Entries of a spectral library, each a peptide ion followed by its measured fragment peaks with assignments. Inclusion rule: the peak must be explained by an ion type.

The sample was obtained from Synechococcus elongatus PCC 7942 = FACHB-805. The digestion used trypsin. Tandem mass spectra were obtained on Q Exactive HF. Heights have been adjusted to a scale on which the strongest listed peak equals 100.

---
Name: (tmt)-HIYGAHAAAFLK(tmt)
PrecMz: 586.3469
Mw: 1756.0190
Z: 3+
mz: [110.072, 120.081, 136.076, 181.109, 209.104, 230.170, 350.703, 367.229, 376.276, 454.751, 480.313, 489.360, 490.270, 525.788, 636.428, 643.377, 700.398, 707.465, 743.440, 771.435, 778.502, 849.540]
ab: [100, 15, 16, 5, 6, 38, 7, 17, 32, 19, 11, 15, 9, 6, 11, 5, 15, 12, 9, 33, 11, 7]
annotation: ["imm(H)", "imm(F)", "imm(Y)", "int. AH-CO", "int. AH", "whole tag", "b4++", "b1+", "y1+", "b6++", "b2+", "y2+", "b7++", "b8++", "y3+", "b3+", "b4+", "y4+", "a5+", "b5+", "y5+", "y6+"]
Match confidence: almost certain

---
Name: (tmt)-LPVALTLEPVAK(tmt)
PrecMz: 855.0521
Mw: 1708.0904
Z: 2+
mz: [169.134, 197.129, 227.103, 230.170, 268.166, 315.260, 343.254, 376.276, 381.250, 440.307, 447.313, 539.376, 610.413, 643.434, 723.497, 772.477, 824.545, 885.561, 986.609, 1066.673, 1366.852, 1367.856]
ab: [10, 9, 7, 100, 17, 32, 41, 26, 5, 4, 15, 7, 10, 42, 6, 7, 5, 4, 5, 5, 5, 6]
annotation: ["int. PV-CO", "int. PV", "int. EP", "whole tag", "int. PVA", "a1+", "b1+", "y1+", "int. PVAL", "b2+", "y2+", "b3+", "b4+", "y4+", "b5+", "y5+", "b6+", "y6+", "y7+", "b8+", "y11+", "y11+ iso1"]
Match confidence: almost certain

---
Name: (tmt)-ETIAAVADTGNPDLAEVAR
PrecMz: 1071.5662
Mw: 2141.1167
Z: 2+
mz: [158.093, 175.119, 213.087, 230.170, 246.156, 331.218, 345.225, 359.213, 432.266, 460.261, 545.350, 573.345, 644.382, 658.388, 715.419, 814.487, 870.469, 1000.552, 1142.581, 1328.646, 1427.713, 1498.750, 1499.755, 1569.788, 1570.791]
ab: [13, 62, 13, 100, 15, 25, 19, 60, 19, 74, 24, 51, 71, 80, 68, 30, 15, 21, 50, 21, 14, 12, 14, 15, 19]
annotation: ["y1-NH3+", "y1+", "int. PD", "whole tag", "y2+", "a1+", "y3+", "b1+", "a2+", "b2+", "a3+", "b3+", "b4+", "y6+", "b5+", "b6+", "y8+", "b8+", "y11+", "y13+", "y14+", "y15+", "y15+ iso1", "y16+", "y16+ iso1"]
Match confidence: almost certain

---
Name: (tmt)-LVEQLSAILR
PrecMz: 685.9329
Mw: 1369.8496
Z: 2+
mz: [158.093, 175.119, 230.171, 271.177, 315.260, 343.255, 442.323, 571.366, 699.424, 800.500, 812.507, 899.542, 929.542, 952.568, 970.577, 1028.611]
ab: [13, 60, 100, 10, 18, 34, 11, 11, 15, 7, 7, 9, 11, 7, 13, 14]
annotation: ["y1-NH3+", "y1+", "whole tag", "y2-NH3+", "a1+", "b1+", "b2+", "b3+", "b4+", "y7+", "b5+", "b6+", "y8+", "b7-H2O+", "b7+", "y9+"]
Match confidence: almost certain